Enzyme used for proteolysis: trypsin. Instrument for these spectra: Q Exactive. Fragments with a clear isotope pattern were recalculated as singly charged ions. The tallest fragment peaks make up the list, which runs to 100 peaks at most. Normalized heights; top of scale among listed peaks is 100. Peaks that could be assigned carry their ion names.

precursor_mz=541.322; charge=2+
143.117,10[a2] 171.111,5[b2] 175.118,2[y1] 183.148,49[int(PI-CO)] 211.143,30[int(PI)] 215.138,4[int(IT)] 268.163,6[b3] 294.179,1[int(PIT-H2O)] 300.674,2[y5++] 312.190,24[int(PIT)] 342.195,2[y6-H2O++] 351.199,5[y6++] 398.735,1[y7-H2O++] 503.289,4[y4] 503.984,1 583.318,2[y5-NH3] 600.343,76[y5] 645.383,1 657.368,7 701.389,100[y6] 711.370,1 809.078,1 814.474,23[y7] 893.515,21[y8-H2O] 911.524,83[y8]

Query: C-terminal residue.
Arginine (R)

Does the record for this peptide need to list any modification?
No, there is none to report.

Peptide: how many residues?
10 residues in total.

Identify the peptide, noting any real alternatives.
AVPITPTLNR - 99%

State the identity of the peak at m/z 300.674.
The signal at m/z 300.674 corresponds to y5++, namely the last 5 residues (PTLNR), charge 2+.

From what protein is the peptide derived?
Alpha-S2-casein (CSN1S2, P02663, Bos taurus), residues 131 to 140.